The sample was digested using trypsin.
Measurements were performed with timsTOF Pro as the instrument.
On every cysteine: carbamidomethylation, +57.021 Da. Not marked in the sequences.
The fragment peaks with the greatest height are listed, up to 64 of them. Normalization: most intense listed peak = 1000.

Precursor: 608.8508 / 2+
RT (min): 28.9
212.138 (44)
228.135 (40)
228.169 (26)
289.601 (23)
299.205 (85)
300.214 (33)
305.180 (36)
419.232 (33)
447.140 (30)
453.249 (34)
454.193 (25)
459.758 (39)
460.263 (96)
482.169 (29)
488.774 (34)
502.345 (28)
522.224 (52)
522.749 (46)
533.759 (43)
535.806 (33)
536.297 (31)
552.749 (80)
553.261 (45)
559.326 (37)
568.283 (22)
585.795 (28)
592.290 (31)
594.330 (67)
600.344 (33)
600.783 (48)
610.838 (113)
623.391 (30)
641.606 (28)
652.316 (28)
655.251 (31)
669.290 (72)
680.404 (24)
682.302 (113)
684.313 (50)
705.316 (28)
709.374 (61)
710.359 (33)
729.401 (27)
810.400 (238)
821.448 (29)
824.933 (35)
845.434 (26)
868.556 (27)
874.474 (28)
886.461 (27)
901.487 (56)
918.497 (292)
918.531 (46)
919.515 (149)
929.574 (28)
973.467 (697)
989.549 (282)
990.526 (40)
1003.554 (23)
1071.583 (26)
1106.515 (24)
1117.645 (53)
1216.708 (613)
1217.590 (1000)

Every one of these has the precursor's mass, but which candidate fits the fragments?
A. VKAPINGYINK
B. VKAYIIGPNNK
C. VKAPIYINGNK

VKAPINGYINK, candidate A. Count the b and y ions that match: 12 for A, 8 for B and 9 for C.

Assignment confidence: probable, 90%
Interpreted peaks:
594.330,y5
821.448,y7
918.497,y8
459.758,y8²⁺
989.549,y9
1117.645,y10
559.326,y10²⁺
228.169,b2
299.205,b3
623.391,b6
680.404,b7
535.806,b10²⁺
901.487,y8-NH3
600.344,precursor-NH3²⁺
1216.708,precursor